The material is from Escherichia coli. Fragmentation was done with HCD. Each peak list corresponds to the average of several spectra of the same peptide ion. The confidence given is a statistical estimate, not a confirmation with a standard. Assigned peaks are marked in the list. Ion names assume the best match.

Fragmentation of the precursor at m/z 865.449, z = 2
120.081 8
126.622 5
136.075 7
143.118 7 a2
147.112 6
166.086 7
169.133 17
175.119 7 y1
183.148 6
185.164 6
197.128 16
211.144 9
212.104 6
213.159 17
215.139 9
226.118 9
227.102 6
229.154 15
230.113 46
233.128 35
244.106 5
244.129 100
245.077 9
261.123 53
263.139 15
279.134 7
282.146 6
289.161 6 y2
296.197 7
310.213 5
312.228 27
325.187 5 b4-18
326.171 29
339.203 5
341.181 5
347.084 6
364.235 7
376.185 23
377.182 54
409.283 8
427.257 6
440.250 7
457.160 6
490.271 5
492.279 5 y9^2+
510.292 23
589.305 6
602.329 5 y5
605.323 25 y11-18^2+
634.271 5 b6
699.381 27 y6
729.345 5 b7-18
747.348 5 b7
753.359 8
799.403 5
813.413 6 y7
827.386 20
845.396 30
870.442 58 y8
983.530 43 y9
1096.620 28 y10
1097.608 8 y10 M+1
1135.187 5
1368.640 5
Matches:
- GIATC(cam)V(diox)LLGNPAEINR	0.99
Modifications: carbamidomethylation on C5 and dioxidation on V6; Matched intensity: 25%; Cleavages seen: 8 of 15; From protein: Phosphate acetyltransferase (pta, P0A9M8); Taxon: Escherichia coli; Stretches of unproven order: G1-V6, A12-I14